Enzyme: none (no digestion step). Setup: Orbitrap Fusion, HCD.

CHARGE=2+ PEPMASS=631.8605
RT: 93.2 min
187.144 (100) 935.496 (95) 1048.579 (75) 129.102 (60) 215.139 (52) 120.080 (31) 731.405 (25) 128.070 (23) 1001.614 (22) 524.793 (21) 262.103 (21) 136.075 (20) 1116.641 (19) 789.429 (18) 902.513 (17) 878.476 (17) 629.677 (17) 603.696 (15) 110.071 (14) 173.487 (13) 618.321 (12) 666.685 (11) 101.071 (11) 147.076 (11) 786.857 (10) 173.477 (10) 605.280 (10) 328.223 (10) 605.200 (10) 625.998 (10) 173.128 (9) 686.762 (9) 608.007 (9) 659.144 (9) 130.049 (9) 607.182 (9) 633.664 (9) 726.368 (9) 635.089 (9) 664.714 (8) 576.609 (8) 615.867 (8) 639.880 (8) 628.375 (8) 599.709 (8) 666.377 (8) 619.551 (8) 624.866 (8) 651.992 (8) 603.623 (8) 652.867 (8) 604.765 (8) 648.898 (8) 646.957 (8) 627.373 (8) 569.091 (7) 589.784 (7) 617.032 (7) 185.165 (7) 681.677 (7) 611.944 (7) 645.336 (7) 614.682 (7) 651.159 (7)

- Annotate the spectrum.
  147.076 is y(1)+ +Q | 262.103 is y(2)+ +D | 618.321 is y(5)+ +RSI | 731.405 is y(6)+ +L | 878.476 is y(7)+ +F | 935.496 is y(8)+ +G | 1048.579 is y(9)+ +I | 524.793 is y(9)++ | 215.139 is b(2)+ +TL | 328.223 is b(3)+ +I | 1001.614 is b(9)+ | 1116.641 is b(10)+ +D | 130.049 is y(1)-NH3+ | 187.144 is a(2)+ | 101.071 is Q immonium | 120.080 is F immonium

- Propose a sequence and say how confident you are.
  TLIGFLRSIDQ (0.99)

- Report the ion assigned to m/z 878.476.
  m/z 878.476 = y(7)+; the last 7 residues (FLRSIDQ), charge 1+.